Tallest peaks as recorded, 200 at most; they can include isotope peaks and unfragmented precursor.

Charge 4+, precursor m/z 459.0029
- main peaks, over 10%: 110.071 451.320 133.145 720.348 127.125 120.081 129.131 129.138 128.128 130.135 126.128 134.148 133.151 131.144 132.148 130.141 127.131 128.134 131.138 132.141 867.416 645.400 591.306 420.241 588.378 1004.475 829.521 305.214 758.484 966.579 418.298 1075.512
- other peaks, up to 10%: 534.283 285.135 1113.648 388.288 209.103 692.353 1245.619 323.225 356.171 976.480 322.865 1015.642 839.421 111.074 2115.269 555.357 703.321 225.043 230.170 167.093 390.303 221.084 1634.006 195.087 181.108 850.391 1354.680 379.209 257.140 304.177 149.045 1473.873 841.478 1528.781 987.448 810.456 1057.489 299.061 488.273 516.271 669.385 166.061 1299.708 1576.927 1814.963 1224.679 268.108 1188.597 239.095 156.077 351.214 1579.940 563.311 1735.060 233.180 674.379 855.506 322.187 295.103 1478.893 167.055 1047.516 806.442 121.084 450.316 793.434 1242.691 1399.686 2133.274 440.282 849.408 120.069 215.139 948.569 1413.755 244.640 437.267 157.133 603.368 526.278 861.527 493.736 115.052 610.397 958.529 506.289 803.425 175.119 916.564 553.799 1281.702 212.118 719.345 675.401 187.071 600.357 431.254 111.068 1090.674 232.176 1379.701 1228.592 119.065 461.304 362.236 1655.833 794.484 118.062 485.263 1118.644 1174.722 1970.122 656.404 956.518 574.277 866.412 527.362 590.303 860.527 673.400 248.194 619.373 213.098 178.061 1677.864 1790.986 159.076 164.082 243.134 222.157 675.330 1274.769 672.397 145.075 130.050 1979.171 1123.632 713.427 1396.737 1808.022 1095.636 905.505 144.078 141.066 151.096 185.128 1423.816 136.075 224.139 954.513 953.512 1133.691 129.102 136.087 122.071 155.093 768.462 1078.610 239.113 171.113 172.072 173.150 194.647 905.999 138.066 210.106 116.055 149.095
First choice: (+304.21)-DNGEFHALGHK(+304.21)
ID confidence: almost certain, 99%
Lower-ranked matches: none found
Calculated monoisotopic mass: 1831.9826 Da
Bonds covered: 10 of 10
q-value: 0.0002
Order not shown by the fragments: none
Labelled peaks: [(110.071, "immonium H"), (451.320, "y1"), (133.145, "reporter ion"), (720.348, "b4"), (127.125, "reporter ion"), (120.081, "immonium F"), (129.131, "reporter ion"), (129.138, "reporter ion"), (128.128, "reporter ion"), (130.135, "reporter ion"), (126.128, "reporter ion"), (134.148, "reporter ion"), (133.151, "reporter ion"), (131.144, "reporter ion"), (132.148, "reporter ion"), (130.141, "reporter ion"), (127.131, "reporter ion"), (128.134, "reporter ion"), (131.138, "reporter ion"), (132.141, "reporter ion"), (867.416, "b5"), (645.400, "y3"), (591.306, "b3"), (420.241, "b1"), (588.378, "y2"), (1004.475, "b6"), (829.521, "y5"), (305.214, "intact tag"), (758.484, "y4"), (966.579, "y6"), (1075.512, "b7"), (534.283, "b2"), (285.135, "internal FH"), (1113.648, "y7"), (209.103, "internal HA"), (692.353, "a4"), (1245.619, "b9"), (356.171, "internal FHA"), (976.480, "a6"), (322.865, "y6^3"), (839.421, "a5"), (111.074, "immonium H 13C"), (703.321, "b4-NH3"), (167.093, "internal GH-CO"), (195.087, "internal GH"), (181.108, "internal HA-CO"), (850.391, "b5-NH3"), (379.209, "internal HALG"), (257.140, "internal FH-CO"), (987.448, "b6-NH3"), (516.271, "b2-H2O"), (1299.708, "y9"), (1224.679, "y8-H2O"), (1188.597, "b8"), (563.311, "a3"), (322.187, "internal HAL"), (1047.516, "a7"), (121.084, "immonium F 13C"), (1242.691, "y8"), (849.408, "b5-H2O"), (1413.755, "y10"), (157.133, "internal AL-CO"), (493.736, "b6-H2O^2"), (506.289, "a2"), (1281.702, "y9-H2O"), (187.071, "internal GE"), (1228.592, "b9-NH3"), (574.277, "b3-NH3"), (159.076, "internal GE-CO"), (1396.737, "y10-NH3"), (144.078, "internal NG-CO"), (185.128, "internal AL"), (171.113, "internal LG"), (172.072, "internal NG"), (210.106, "internal HA 13C")]

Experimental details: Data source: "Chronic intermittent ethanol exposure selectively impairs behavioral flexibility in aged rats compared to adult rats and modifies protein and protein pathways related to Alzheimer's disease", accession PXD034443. Sampled organism(s): Rattus norvegicus. Sample details: material: hippocampus; time: young adult (8 weeks old at start); tmt mix: ethanol gavage and water gavage rats; fraction: 23. Digestion: trypsin. Note that the instrument was Q Exactive HF.